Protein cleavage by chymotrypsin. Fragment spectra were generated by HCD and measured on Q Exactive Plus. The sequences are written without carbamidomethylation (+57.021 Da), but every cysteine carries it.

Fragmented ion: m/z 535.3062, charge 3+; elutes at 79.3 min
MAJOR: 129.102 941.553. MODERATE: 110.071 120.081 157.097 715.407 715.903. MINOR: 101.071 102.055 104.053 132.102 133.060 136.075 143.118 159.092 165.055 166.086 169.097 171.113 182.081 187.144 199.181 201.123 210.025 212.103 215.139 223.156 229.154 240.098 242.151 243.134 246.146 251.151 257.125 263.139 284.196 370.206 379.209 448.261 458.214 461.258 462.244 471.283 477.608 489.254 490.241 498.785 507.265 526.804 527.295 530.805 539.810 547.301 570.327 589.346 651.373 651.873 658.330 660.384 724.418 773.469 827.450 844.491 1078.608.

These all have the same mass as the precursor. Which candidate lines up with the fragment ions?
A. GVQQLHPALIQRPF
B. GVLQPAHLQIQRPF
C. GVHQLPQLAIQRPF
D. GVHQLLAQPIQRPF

GVQQLHPALIQRPF, labeled A. Ion types: b and y; matched: 12 for A, 6 for B, 7 for C and 6 for D.

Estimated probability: 0.99
Annotation: 101.071 (Imm-Q), 110.071 (Imm-H), 120.081 (Imm-F), 129.102 (a2), 157.097 (b2), 166.086 (y1), 169.097 (internal PA), 223.156 (internal LH-CO), 242.151 (internal QL), 251.151 (internal LH), 257.125 (internal QQ), 263.139 (y2), 370.206 (internal QQL), 379.209 (internal QLH), 471.283 (y8++), 507.265 (internal QQLH), 539.810 (y9++), 547.301 (y4), 651.873 (y11-NH3++), 660.384 (y5), 715.903 (y12-NH3++), 724.418 (y12++), 773.469 (y6), 844.491 (y7), 941.553 (y8), 1078.608 (y9)